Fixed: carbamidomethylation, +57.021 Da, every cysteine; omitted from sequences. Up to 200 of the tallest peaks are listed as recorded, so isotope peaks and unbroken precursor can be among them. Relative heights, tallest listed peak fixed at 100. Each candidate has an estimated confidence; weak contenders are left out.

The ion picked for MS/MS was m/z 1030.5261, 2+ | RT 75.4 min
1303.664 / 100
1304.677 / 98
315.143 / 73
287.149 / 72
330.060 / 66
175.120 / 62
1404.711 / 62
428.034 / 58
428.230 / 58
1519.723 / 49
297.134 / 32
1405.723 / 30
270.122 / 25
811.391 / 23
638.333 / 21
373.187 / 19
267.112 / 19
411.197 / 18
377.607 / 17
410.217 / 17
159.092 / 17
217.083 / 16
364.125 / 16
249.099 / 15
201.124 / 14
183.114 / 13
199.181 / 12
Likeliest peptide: QWIIDTPFQSELENAIR 90%
Modifications: none
Bond coverage: 6 of 16
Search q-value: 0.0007
Fragment annotation: 159.092 (imm(W)), 175.120 (y1), 217.083 (internal DT), 287.149 (a2), 297.134 (b2-H2O), 315.143 (b2), 373.187 (internal PFQ), 410.217 (b3-H2O), 411.197 (b3-NH3), 428.230 (b3), 638.333 (b5-H2O), 1303.664 (y11), 1304.677 (y11 iso1), 1404.711 (y12), 1405.723 (y12 iso1), 1519.723 (y13)

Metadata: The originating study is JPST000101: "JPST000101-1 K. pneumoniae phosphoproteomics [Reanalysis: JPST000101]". organism=Klebsiella pneumoniae. The sample: extract: phosphopeptide enrichment. Proteolysis was carried out with trypsin. Analysis was carried out on TripleTOF 5600.